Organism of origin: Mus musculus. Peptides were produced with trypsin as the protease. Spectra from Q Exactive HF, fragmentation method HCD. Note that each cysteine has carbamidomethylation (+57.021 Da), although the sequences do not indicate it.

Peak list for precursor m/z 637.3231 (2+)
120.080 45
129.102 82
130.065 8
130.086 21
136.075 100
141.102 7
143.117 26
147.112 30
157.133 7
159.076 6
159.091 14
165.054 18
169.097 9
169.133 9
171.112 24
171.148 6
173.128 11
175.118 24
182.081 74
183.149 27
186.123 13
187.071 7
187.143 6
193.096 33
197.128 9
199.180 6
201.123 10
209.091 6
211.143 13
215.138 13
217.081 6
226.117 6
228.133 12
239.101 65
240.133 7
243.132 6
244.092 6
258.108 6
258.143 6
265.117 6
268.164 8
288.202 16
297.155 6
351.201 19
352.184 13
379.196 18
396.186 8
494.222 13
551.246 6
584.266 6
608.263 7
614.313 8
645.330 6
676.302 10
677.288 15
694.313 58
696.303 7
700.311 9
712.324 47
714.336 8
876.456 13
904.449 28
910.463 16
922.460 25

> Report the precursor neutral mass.
1272.632 Da, which is the difference m/z − 1.00728 multiplied by 2.

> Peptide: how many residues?
Number of residues: 13.

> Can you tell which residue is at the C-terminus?
Tyrosine, i.e. Y.

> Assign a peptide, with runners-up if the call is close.
QPAVDGGSPILGY, 99%

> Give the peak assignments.
136.075 (Imm-Y), 182.081 (y1), 239.101 (y2), 694.313 (b8-H2O), 712.324 (b8), 904.449 (b10-H2O), 183.149 (PI-CO internal), 143.117 (AV-CO internal), 922.460 (b10), 171.112 (AV internal), 379.196 (b4-NH3), 211.143 (PI internal), 494.222 (b5-NH3), 352.184 (y3), 169.097 (PA internal), 268.164 (PAV internal), 608.263 (b7-NH3), 141.102 (PA-CO internal), 209.091 (b2-NH3), 226.117 (b2), 551.246 (b6-NH3), 297.155 (b3)

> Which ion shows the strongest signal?
At m/z 136.075: Imm-Y, corresponding to the immonium ion of tyrosine.

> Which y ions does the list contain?
y1, y2 and y3.